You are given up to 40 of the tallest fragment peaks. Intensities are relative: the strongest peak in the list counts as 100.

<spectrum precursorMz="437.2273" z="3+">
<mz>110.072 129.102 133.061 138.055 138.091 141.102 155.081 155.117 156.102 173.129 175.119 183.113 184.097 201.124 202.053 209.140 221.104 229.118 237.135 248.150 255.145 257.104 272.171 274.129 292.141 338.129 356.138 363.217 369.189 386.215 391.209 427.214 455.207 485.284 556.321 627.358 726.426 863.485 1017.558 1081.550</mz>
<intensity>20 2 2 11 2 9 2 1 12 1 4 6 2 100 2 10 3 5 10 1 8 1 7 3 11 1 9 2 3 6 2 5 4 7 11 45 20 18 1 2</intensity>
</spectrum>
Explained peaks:
mz,ion
201.12,a2
627.36,y6
110.07,imm. H
726.43,y7
863.49,y8
556.32,y5
209.14,HV-CO internal
237.14,HV internal
356.14,AM[Oxidation]H internal
255.15,y2-NH3
272.17,y2
485.28,y4
386.22,y3
229.12,b2
175.12,y1
455.21,AM[Oxidation]HV internal
369.19,y3-NH3
1081.55,y10
1017.56,y10-CH4SO
Peptide: DIAM[Oxidation]HVAAVNPR, 0.99
Mods: oxidation on M4; Formula: C55H92N18O17S; Error: -0.6 ppm; Share of listed intensity explained: 77%; Backbone bonds with an ion: 9 of 11; Protein: Elongation factor Ts (tsf, P80700); Residues: 179-190; Protein's organism: Bacillus subtilis; Neutral mass: 1308.660 Da

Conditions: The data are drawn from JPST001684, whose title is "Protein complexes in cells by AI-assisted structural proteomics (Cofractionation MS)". The sample analysed here came from Bacillus subtilis subsp. subtilis str. 168. The sample: strain: 168. Proteins were digested with trypsin. These spectra were measured on Q Exactive.